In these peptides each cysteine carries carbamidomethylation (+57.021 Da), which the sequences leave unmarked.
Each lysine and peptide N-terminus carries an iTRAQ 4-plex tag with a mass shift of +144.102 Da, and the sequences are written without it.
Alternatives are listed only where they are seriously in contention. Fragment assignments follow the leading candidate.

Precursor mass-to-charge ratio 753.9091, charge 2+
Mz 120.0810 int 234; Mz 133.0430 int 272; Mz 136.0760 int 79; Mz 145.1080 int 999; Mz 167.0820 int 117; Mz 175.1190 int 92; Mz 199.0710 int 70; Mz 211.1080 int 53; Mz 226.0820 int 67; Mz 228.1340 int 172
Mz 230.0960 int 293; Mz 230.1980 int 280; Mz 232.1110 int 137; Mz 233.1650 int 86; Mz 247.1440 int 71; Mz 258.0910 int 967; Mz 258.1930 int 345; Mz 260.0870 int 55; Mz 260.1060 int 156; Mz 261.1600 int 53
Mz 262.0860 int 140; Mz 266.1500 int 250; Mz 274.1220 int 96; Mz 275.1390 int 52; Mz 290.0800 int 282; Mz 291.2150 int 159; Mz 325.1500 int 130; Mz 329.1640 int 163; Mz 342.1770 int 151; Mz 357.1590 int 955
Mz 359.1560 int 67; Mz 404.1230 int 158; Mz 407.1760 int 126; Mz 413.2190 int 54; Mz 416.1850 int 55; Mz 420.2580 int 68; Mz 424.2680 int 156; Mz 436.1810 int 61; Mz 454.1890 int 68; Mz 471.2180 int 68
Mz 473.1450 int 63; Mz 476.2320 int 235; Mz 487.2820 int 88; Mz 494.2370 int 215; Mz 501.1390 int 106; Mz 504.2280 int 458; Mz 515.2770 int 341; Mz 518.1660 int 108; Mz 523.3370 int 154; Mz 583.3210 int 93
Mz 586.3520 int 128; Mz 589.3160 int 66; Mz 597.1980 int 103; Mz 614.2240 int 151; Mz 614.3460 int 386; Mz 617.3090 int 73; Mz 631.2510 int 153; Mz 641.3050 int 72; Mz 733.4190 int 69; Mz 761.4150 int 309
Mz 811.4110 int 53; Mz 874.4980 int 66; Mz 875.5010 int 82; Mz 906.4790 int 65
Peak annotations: 145.11 cleaved tag, 120.08 Imm-F, 494.24 b3, 291.22 y1, 583.32 y3, 136.08 Imm-Y, 641.31 b4, 420.26 y2, 906.48 b7-18, 811.41 b6
Candidate: FSDFLGLYEK - high
Modifications: only the fixed ones; Elemental formula: C67[13C]6H107N13[15N]2O19; Calculated mass: 1505.8010 Da; Explained intensity: 18%; Backbone bonds with an ion: 6 of 9; Protein match: Sorting nexin-1 (Snx1, Q9WV80); Position in protein: 187-196; Organism: Mus musculus; Observed mass: 1505.804 Da

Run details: Sample species: Mus musculus. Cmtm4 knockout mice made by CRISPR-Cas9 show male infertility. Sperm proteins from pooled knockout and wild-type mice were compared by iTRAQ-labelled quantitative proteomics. Experimental condition: material: sperm; itraq mix: Cmtm4 knockout and wild type. Protease for the digest: trypsin. MS/MS acquired on Q Exactive.